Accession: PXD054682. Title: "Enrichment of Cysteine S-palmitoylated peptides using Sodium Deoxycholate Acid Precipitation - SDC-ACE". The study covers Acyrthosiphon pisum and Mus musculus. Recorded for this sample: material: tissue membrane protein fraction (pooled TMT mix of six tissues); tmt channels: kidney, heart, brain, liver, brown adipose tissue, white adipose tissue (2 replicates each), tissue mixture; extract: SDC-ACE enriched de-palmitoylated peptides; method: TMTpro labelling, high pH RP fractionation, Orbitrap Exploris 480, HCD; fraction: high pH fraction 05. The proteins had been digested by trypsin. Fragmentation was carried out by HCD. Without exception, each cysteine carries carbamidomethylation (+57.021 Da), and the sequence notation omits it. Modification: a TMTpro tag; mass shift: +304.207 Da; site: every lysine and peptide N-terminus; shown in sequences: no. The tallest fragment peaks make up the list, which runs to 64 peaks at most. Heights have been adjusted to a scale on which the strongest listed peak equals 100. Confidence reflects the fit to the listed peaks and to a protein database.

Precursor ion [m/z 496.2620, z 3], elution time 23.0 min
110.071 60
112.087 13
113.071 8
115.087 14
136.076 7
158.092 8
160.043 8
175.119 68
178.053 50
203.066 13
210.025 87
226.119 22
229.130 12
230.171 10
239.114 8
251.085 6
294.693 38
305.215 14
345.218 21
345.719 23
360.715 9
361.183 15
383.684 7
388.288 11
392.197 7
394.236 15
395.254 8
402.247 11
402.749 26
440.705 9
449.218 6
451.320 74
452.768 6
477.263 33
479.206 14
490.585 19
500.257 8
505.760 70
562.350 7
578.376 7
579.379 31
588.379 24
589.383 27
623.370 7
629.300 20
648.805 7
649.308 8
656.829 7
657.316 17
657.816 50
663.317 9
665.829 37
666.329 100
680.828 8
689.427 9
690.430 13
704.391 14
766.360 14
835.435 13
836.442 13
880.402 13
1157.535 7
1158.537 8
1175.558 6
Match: GDINHERGER
Estimated probability: 99%
Theoretical neutral mass: 1485.7609 Da | Precursor mass error: +2.2 ppm | Matched intensity: 31% | Backbone bonds with an ion: 5 of 9 | Protein: Sodium/potassium-transporting ATPase subunit beta-1 (Atp1b1, P14094) | Position in protein: 137-146 | Species: Mus musculus | Observed mass: 1485.764 Da | Residues the ladder does not order: G1-D2, H5-R7, G8-E9
Fragment annotation:
imm. H	110.071
imm. R-NH3	112.087
y1-NH3	158.092
y1	175.119
tag ion	305.215
y3	361.183
y6-NH3²⁺	383.684
y6²⁺	392.197
y7-NH3²⁺	440.705
y7²⁺	449.218
b2	477.263
prec-NH3³⁺	490.585
y4-NH3	500.257
y8²⁺	505.760
a3	562.350
y5-NH3	629.300
b9²⁺	656.829
b4	704.391
y6-NH3	766.360
y7-NH3	880.402